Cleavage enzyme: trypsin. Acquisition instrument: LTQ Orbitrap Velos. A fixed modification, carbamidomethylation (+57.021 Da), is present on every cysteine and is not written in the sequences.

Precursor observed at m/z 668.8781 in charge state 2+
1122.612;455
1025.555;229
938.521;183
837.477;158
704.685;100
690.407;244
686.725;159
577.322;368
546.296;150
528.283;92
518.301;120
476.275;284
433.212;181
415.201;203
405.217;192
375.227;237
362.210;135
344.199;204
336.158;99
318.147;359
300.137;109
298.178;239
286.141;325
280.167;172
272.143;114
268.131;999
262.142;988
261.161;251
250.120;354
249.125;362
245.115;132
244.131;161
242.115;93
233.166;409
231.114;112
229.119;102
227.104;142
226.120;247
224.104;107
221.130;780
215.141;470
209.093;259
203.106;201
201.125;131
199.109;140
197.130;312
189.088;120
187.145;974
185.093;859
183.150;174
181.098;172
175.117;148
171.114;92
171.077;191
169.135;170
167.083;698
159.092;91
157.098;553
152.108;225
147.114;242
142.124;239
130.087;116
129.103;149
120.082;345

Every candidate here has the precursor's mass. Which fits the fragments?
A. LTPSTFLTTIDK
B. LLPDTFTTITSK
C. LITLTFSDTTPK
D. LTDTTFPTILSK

The answer is A. Matched b and y ions: 11 for A, 1 for B, 1 for C and 3 for D.

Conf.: 99%
Fragment matches:
ion	m/z
int. TPS-H2O	268.13
y(2)	262.14
a(2)	187.15
b(2)	215.14
y(10)	1122.61
y(5)	577.32
int. STF-H2O	318.15
imm. F	120.08
int. TPS	286.14
b(2)-H2O	197.13
y(4)	476.28
y(6)	690.41
y(1)	147.11
y(3)	375.23
y(9)	1025.56
int. TFL-H2O	344.20
y(8)	938.52
int. PSTF	433.21
y(2)-H2O	244.13
y(7)	837.48
int. PSTFL	546.30
y(1)-H2O	129.10
int. TFL	362.21
y(2)-NH3	245.12
y(1)-NH3	130.09
int. STF	336.16